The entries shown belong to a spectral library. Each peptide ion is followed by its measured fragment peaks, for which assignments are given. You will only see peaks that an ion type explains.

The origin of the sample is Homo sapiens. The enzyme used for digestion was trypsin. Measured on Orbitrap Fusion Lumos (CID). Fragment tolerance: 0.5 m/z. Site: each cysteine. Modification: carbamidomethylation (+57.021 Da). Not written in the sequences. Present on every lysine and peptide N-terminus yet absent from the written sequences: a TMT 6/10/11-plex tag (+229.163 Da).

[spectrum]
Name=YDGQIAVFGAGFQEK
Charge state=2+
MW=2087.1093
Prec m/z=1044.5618
m/z|RA|annotation
1112.60|999|y(8)
976.49|886|b(7)
877.36|640|b(6)
1580.82|638|y(13)
508.26|594|b(2)
693.27|539|b(4)
1282.72|509|y(10)
1123.65|475|b(8)
965.36|469|y(7)
806.41|378|b(5)
1035.71|374|precursor-18^2
837.44|369|y(5)
1211.69|355|y(9)
376.19|306|y(1)
1251.63|303|b(10)
1113.77|303|y(8) 13C
1180.57|240|b(9)
1395.73|237|y(11)
1695.83|201|y(14)
780.49|190|y(4)
1283.53|163|y(10) 13C
633.33|158|y(3)
Estimated confidence: 99%

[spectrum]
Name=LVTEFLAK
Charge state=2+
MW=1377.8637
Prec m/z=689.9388
m/z|RA|annotation
1036.82|999|y(7)
707.46|746|y(4)
343.24|732|b(1)
442.31|656|b(2)
672.43|649|b(4)
447.31|598|y(2)
376.24|471|y(1)
560.34|453|y(3)
681.05|366|precursor-18^2
836.51|359|y(5)
543.31|284|b(3)
315.27|264|a(1)
414.32|137|a(2)
644.36|109|a(4)
673.45|88|b(4) 13C
654.36|78|b(4)-18
837.53|73|y(5) 13C
448.22|73|y(2) 13C
791.44|70|a(5)
708.57|68|y(4) 13C
443.17|47|b(2) 13C
561.33|44|y(3) 13C
904.66|40|a(6)
Estimated confidence: 99%

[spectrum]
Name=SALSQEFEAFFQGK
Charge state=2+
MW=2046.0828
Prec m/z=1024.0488
m/z|RA|annotation
1202.60|999|y(8)
708.29|818|y(4)
845.24|747|b(6)
1192.63|693|b(9)
1055.69|660|y(7)
855.42|634|y(5)
1331.56|624|y(9)
1546.91|587|y(11)
588.06|502|b(4)
1339.62|496|b(10)
926.34|426|y(6)
1121.61|419|b(8)
561.31|381|y(3)
433.24|376|y(2)
501.24|366|b(3)
846.37|355|b(6) 13C
1614.83|352|b(12)
388.06|325|b(2)
1014.91|317|precursor-18^2
1203.42|309|y(8) 13C
1486.63|291|b(11)
376.29|285|y(1)
1459.79|270|y(10)
1174.49|268|b(9)-18
1193.52|251|b(9) 13C
716.37|238|b(5)
544.24|219|y(3)-17
1122.53|209|b(8) 13C
1659.64|201|y(12)
Estimated confidence: 99%

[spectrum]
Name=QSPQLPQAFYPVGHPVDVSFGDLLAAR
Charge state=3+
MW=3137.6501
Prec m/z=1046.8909
m/z|RA|annotation
1359.72|999|y(13)
1360.71|920|y(13) 13C
783.40|768|b(5)
1389.71|477|b(10)
1390.69|306|b(10) 13C
540.46|297|b(8)^2
1299.15|293|y(24)^2 or b(22)^2
875.65|289|y(17)^2
784.49|269|b(5) 13C
1226.67|252|b(9)
1749.83|198|y(17)
670.41|194|b(4)
949.50|181|y(9)
543.39|175|y(5)
1227.64|173|b(9) 13C
1179.06|158|y(22)^2
1642.86|145|b(13)
1163.54|142|y(11)
1643.85|131|b(13) 13C
1079.62|119|b(8)
1553.82|114|y(15)
1164.65|101|y(11) 13C
1008.53|99|b(7)
1586.86|96|b(12) 13C
755.43|89|a(5)
1585.85|87|b(12)
777.57|86|y(15)^2
950.65|79|y(9) 13C
1235.36|75|y(23)^2
1262.74|71|y(12)
1554.91|65|y(15) 13C
358.30|63|b(1)
Estimated confidence: 99%